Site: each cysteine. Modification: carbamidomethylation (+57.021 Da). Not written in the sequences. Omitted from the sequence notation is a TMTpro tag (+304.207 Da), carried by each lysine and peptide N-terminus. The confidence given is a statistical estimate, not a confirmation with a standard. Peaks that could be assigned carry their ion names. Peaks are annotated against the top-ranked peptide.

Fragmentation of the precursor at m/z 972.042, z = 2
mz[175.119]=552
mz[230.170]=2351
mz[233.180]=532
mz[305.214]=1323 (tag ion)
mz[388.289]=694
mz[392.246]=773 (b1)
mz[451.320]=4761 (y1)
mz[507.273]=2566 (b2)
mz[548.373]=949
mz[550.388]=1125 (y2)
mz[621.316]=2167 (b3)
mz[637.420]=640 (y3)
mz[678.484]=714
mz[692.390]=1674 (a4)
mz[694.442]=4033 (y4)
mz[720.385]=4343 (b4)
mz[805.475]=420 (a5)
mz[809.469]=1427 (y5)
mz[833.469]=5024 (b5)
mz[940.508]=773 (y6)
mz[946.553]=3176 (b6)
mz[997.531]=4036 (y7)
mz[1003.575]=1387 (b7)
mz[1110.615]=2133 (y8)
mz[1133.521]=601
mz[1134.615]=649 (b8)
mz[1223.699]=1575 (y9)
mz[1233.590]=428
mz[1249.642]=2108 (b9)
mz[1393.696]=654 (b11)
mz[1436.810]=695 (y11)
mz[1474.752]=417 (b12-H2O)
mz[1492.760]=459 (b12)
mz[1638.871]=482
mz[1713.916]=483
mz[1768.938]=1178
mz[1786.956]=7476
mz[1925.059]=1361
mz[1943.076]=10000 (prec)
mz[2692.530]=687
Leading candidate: SDNVLLGMDGSVK
Probability correct: 0.99
Modifications: only the fixed ones; Molecular formula: C71[13C]14H145N17[15N]4O27S; Monoisotopic mass: 1942.0691 Da; Explained intensity: 76%; Protein: non-specific serine/threonine protein kinase (PAK2, A0A9F5IRM9); Species: Python bivittatus; Observed mass: 1942.069 Da; Order not shown by the fragments: none

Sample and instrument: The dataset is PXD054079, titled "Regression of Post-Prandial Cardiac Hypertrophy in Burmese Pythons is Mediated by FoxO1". The specimen is from Python bivittatus. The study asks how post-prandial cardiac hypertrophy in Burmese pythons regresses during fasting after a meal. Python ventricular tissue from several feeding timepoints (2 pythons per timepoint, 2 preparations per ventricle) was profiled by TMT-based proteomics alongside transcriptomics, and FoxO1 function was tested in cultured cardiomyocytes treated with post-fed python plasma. Experimental condition: material: heart ventricle tissue; mixed: pooled feeding timepoints (TMT multiplex). Proteolysis: trypsin. The mass spectrometer used for acquisition was Q Exactive HF-X. Multiply charged fragments may be listed at their singly charged m/z, since the data were charge-deconvoluted.